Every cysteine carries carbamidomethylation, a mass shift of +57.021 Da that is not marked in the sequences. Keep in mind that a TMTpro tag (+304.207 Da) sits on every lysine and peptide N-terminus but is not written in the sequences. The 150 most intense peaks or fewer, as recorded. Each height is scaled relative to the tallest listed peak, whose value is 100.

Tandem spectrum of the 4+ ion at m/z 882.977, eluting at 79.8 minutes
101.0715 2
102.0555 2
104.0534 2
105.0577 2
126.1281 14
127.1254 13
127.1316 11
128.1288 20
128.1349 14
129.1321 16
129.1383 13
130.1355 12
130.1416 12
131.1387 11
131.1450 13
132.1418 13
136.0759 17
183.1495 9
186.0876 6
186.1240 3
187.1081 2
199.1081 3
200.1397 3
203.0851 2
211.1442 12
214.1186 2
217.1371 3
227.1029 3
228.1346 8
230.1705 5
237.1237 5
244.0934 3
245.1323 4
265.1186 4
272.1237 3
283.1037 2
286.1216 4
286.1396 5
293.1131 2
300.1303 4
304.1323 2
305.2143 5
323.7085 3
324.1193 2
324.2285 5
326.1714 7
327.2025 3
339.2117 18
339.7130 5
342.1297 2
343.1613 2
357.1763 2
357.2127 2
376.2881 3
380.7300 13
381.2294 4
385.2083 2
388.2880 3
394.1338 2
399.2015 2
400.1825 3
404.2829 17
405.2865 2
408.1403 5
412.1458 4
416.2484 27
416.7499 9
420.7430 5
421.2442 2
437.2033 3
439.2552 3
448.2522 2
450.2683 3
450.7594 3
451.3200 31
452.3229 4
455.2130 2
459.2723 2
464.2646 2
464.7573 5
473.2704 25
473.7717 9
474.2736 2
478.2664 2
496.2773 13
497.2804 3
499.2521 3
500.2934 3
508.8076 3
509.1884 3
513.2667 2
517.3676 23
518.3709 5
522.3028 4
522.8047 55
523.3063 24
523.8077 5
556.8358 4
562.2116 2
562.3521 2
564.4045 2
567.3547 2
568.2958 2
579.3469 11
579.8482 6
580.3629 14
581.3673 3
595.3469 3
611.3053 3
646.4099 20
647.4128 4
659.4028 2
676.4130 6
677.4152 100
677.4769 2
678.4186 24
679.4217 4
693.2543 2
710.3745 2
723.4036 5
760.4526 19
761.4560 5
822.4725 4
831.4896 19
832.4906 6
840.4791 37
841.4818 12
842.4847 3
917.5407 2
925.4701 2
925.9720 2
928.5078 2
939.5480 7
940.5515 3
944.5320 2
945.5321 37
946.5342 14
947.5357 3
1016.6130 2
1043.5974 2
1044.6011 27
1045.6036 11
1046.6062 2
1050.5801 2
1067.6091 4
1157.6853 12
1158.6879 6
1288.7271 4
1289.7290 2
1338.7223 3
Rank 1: VIENANVIMATYEDPLLGDVQVYPEK, probability 99%
Chemical formula: C147[13C]14H256N32[15N]4O49S | Calculated mass: 3527.8719 Da | Bonds covered: 16 of 25 | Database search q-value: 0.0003 | Protein match: Elongation factor 2 (LOS1, Q9ASR1) | Organism: Arabidopsis thaliana
Annotated peaks:
| m/z | ion |
|---|---|
| 101.0715 | imm(Q) |
| 102.0555 | imm(E) |
| 104.0534 | imm(M) |
| 126.1281 | reporter ion |
| 127.1254 | reporter ion |
| 127.1316 | reporter ion |
| 128.1288 | reporter ion |
| 128.1349 | reporter ion |
| 129.1321 | reporter ion |
| 129.1383 | reporter ion |
| 130.1355 | reporter ion |
| 130.1416 | reporter ion |
| 131.1387 | reporter ion |
| 131.1450 | reporter ion |
| 132.1418 | reporter ion |
| 136.0759 | imm(Y) |
| 183.1495 | internal PL-CO |
| 186.0876 | internal NA |
| 186.1240 | internal NV-CO |
| 199.1081 | internal PE-CO |
| 200.1397 | internal VQ-CO |
| 203.0851 | internal MA |
| 211.1442 | internal PL |
| 214.1186 | internal NV |
| 217.1371 | internal IM-CO |
| 227.1029 | internal PE |
| 228.1346 | internal VQ |
| 237.1237 | internal TY-CO |
| 244.0934 | internal EN |
| 245.1323 | internal IM |
| 265.1186 | internal TY |
| 272.1237 | internal GDV |
| 286.1216 | internal MAT-H2O |
| 286.1396 | internal LGD |
| 293.1131 | internal YE |
| 300.1303 | internal NAN |
| 304.1323 | internal MAT |
| 305.2143 | cleaved tag |
| 324.1193 | internal EDP-H2O |
| 324.2285 | internal PLL |
| 326.1714 | internal DPL |
| 327.2025 | internal NVI |
| 339.2117 | y3++ |
| 339.7130 | y3++ 13C |
| 342.1297 | internal EDP |
| 343.1613 | internal DVQ |
| 357.1763 | internal IEN |
| 376.2881 | a1+ |
| 385.2083 | internal LGDV |
| 399.2015 | internal NANV |
| 400.1825 | internal GDVQ |
| 404.2829 | b1+ |
| 405.2865 | b1+ 13C |
| 408.1403 | internal YED |
| 420.7430 | y4++ |
| 421.2442 | y4++ 13C |
| 439.2552 | internal DPLL |
| 451.3200 | y1+ |
| 452.3229 | y1+ 13C |
| 455.2130 | internal EDPL |
| 496.2773 | internal PLLGD |
| 497.2804 | internal PLLGD 13C |
| 509.1884 | internal TYED |
| 517.3676 | b2+ |
| 518.3709 | b2+ 13C |
| 562.3521 | y2-H2O+ |
| 580.3629 | y2+ |
| 581.3673 | y2+ 13C |
| 595.3469 | internal PLLGDV |
| 646.4099 | b3+ |
| 647.4128 | b3+ 13C |
| 659.4028 | y3-H2O+ |
| 677.4152 | y3+ |
| 678.4186 | y3+ 13C |
| 679.4217 | y3+ 13C2 |
| 760.4526 | b4+ |
| 761.4560 | b4+ 13C |
| 822.4725 | y4-H2O+ |
| 831.4896 | b5+ |
| 832.4906 | b5+ 13C |
| 840.4791 | y4+ |
| 841.4818 | y4+ 13C |
| 842.4847 | y4+ 13C2 |
| 917.5407 | a6+ |
| 928.5078 | b6-NH3+ |
| 939.5480 | y5+ |
| 940.5515 | y5+ 13C |
| 945.5321 | b6+ |
| 946.5342 | b6+ 13C |
| 947.5357 | b6+ 13C2 |
| 1016.6130 | a7+ |
| 1044.6011 | b7+ |
| 1045.6036 | b7+ 13C |
| 1046.6062 | b7+ 13C2 |
| 1050.5801 | y6-NH3+ |
| 1067.6091 | y6+ |
| 1157.6853 | b8+ |
| 1158.6879 | b8+ 13C |
| 1288.7271 | b9+ |
| 1289.7290 | b9+ 13C |
| 1338.7223 | y9+ |

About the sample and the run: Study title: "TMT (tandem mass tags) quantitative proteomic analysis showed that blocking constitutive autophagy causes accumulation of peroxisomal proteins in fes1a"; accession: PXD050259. Taxonomy: Arabidopsis thaliana. Sample conditions: material: seedlings; medium: MS solid medium. The peptides come from proteins digested with trypsin. These are HCD spectra acquired on Q Exactive HF.